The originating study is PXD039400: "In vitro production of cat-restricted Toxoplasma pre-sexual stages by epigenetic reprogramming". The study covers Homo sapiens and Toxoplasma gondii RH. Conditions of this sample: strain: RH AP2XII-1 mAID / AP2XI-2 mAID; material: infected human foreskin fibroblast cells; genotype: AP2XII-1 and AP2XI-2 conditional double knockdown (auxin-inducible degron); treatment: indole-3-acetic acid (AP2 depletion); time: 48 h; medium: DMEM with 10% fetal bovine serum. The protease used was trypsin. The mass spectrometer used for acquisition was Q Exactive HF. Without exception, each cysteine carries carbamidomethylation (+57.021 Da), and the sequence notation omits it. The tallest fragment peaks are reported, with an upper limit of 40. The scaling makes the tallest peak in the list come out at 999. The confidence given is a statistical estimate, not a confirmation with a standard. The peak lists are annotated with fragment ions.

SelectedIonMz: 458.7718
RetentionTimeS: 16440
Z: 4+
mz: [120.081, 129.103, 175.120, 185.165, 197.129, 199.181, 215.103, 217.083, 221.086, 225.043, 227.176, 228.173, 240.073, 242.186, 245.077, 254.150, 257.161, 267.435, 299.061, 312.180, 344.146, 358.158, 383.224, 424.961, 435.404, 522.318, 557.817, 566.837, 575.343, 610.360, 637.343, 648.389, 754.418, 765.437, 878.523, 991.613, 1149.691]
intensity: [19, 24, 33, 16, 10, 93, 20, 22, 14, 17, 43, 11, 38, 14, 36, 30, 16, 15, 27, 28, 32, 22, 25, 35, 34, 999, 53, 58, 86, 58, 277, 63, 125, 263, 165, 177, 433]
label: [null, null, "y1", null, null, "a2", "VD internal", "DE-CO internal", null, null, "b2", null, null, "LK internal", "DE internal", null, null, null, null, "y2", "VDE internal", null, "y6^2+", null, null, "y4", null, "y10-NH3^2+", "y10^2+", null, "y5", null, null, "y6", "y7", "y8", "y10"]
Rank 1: LLVDELGTLLKDPLHR (almost certain)
Calculated monoisotopic mass: 1831.0567 Da
Precursor mass error: +0.7 ppm
Intensity explained: 82%
Backbone bonds with an ion: 9 of 15
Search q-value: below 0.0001
Organism: Toxoplasma gondii
Residues whose order the peaks leave open: V3-L6, G7-T8, P13-L14